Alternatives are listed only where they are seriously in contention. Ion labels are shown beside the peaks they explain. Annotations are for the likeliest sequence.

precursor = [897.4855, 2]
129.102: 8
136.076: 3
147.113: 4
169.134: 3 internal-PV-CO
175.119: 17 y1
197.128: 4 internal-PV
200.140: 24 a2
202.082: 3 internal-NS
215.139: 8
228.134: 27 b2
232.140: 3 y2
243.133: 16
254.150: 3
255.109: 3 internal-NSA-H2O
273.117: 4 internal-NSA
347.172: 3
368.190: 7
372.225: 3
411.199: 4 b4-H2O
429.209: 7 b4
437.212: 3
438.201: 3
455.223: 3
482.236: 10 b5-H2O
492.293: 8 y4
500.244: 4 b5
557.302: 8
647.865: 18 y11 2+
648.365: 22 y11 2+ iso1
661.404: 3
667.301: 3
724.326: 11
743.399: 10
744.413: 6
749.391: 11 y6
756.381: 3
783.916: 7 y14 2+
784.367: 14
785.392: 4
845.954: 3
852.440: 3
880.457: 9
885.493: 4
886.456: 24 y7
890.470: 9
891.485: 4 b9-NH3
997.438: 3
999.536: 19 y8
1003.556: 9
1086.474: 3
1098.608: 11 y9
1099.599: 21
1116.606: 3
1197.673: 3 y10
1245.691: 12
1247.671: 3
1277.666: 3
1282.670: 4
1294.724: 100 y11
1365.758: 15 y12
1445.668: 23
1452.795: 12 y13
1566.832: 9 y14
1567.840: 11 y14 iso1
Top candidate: NLNSAPVVLHQEFLGR
Chance of being right: 99%
Runners-up: none
Molecular formula: C80H128N24O23; Calculated monoisotopic mass: 1792.9584 Da; Mass error: -1.1 ppm; Intensity explained: 62%; Cleavages seen: 12 of 15; Source protein: All trans-polyprenyl-diphosphate synthase PDSS2 (PDSS2, Q86YH6); Location: 312-327; Organism: Homo sapiens; Stretches of unproven order: N1-L2, Q11-E12, F13-L14

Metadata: The sample was taken from Homo sapiens. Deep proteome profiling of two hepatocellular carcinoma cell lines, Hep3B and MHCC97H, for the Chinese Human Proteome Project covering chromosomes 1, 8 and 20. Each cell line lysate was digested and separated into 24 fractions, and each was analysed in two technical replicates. Conditions of this sample: run type: fraction series; strain: Hep3B; material: cells; health: hepatocellular carcinoma; method: Q Exactive, data-dependent LC-MS/MS; fraction: fraction 11. Spectra were acquired by HCD fragmentation.